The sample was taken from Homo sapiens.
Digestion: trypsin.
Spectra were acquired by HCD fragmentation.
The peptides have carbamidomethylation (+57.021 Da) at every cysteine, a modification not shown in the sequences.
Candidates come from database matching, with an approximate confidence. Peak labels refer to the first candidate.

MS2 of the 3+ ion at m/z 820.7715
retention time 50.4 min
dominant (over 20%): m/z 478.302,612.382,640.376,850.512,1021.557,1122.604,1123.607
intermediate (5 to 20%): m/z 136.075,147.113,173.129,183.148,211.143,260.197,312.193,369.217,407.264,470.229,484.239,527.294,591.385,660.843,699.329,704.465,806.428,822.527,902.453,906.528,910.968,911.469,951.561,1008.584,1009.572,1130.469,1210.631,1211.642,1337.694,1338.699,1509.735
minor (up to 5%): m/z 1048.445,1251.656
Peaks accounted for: {"y1": 147.113, "y2": 260.197, "y3": 407.264, "y4": 478.302, "y5": 591.385, "y6": 704.465, "y8": 906.528, "y9": 1021.557, "y10": 1122.604, "y12": 1337.694, "y14": 1509.735, "y17++": 910.968, "b5": 527.294, "b6": 640.376, "b7++": 369.217, "b8": 850.512, "b9": 951.561, "b10": 1008.584, "b11": 1123.607, "b12": 1210.631, "b13": 1338.699, "y17-NH3++": 902.453, "b13-H2O++": 660.843, "a6": 612.382, "int. IP-CO": 183.148, "int. IP": 211.143, "int. PLT": 312.193, "int. PLTGD": 484.239, "y17++ iso1": 911.469, "b12 iso1": 1211.642}
First choice: RPVSSIPLTGDSQTDSDIIAFIK [high, 99%]
PTMs: none | Calculated mass: 2459.2908 Da | Mass error: +0.8 ppm | Explained intensity: 88% | Protein match: Kinesin-like protein KIF6 (KIF6, Q6ZMV9) | Residues whose order the peaks leave open: R1-S5, S16-D17